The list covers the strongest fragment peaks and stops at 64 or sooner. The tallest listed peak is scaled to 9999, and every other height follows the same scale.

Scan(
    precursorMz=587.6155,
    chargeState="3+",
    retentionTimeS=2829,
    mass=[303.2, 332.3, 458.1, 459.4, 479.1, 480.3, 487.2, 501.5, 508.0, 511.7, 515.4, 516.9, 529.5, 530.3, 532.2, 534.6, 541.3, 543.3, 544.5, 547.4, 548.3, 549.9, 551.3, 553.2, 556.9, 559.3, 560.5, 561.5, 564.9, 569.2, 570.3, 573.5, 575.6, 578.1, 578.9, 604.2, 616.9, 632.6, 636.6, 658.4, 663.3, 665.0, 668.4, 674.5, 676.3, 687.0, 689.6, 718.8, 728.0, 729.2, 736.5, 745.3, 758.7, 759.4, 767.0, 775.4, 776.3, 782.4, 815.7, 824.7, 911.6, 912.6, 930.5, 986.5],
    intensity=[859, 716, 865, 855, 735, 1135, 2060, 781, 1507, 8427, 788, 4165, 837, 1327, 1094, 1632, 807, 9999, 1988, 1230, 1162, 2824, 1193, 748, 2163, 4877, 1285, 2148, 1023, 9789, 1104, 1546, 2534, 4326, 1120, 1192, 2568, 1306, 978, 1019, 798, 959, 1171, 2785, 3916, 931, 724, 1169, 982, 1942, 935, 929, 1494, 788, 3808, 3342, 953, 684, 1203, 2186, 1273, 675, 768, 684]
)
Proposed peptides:
  LDGKDAEEKVEEENR (confidence 0.99)
Molecular formula: C71H117N21O31
Error: +1.3 ppm
Share of listed intensity explained: 38%
Backbone bonds with an ion: 8 of 14
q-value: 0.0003
Fragment assignments: 511.7 [y_13+++]; 516.9 [y_8++]; 543.3 [b_10++]; 547.4 [y_4]; 616.9 [y_10++]; 663.3 [b_12-H2O++]; 674.5 [y_11++]; 676.3 [y_5]; 729.2 [b_7]; 767.0 [y_13++]; 775.4 [y_6]; 776.3 [y_6 isotope]; 824.7 [y_14++]; 986.5 [b_9]

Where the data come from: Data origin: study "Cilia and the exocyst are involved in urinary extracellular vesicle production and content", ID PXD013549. Taxonomy: Canis lupus familiaris. Experimental condition: strain: MDCK; material: extracellular vesicles from conditioned medium; medium: MEM with 5% exosome-depleted FBS; extract: ultracentrifugation pellet, tryptic digest. Digestion of the proteins employed trypsin. The mass spectrometer used for acquisition was LTQ Orbitrap Elite. MS2 resolution: low (0.5 m/z tolerance).